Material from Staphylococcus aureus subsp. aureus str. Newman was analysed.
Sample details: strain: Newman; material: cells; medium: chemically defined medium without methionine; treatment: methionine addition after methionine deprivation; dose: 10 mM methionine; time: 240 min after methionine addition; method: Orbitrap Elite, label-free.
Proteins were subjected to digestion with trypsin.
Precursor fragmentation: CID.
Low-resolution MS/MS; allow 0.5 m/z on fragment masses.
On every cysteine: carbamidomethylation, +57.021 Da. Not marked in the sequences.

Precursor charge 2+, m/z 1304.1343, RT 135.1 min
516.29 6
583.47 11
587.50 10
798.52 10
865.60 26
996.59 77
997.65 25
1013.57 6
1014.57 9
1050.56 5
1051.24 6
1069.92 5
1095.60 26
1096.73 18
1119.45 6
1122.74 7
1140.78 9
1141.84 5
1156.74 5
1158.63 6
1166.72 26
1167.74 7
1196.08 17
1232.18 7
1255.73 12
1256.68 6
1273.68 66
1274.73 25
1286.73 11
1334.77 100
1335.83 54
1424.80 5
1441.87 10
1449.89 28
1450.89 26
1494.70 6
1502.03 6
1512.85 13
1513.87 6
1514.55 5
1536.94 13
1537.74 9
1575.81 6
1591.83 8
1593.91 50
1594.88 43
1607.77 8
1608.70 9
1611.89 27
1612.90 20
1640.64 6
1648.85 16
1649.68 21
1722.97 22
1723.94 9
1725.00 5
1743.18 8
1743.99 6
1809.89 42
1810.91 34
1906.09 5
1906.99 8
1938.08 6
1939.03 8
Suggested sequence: VGVDVISQSEGSDPAAVMYDAINAAK
Estimated confidence: 0.99
Other candidates: n/a
Modifications: none
Formula: C111H179N29O41S
Calculated mass: 2606.2534 Da
Mass error: +0.2 ppm
Backbone bonds with an ion: 17 of 25
From protein: Signal recognition particle receptor FtsY (ftsY, A0A0H3KG31)
Location: 240-265
Stretches of unproven order: V1-D4, P14-A15, I22-K26
Identified fragments: 516.29 [y5], 587.50 [y6 +A], 865.60 [y8 +YD], 996.59 [y9 +M], 1095.60 [y10 +V], 1166.72 [y11 +A], 1334.77 [y13 +PA], 1449.89 [y14 +D], 1536.94 [y15 +S], 1593.91 [y16 +G], 1722.97 [y17 +E], 1809.89 [y18 +S], 1938.08 [y19 +Q], 1069.92 [y21^2 +IS], 1119.45 [y22^2 +V], 583.47 [b6], 798.52 [b8 +SQ], 1014.57 [b10 +SE], 1158.63 [b12 +GS], 1273.68 [b13 +D], 1441.87 [b15 +PA], 1512.85 [b16 +A], 1611.89 [b17 +V], 1906.09 [b19 +MY], 1575.81 [y16-H2O], 1140.78 [b12-H2O], 1255.73 [b13-H2O], 1424.80 [b15-NH3], 1494.70 [b16-H2O], 1096.73 [y10 M+1], 1141.84 [b12-H2O M+1], 1167.74 [y11 M+1], 1274.73 [b13 M+1], 1335.83 [y13 M+1], 1450.89 [y14 M+1], 1513.87 [b16 M+1], 1594.88 [y16 M+1], 1612.90 [b17 M+1], 1723.94 [y17 M+1], 1810.91 [y18 M+1], 1939.03 [y19 M+1]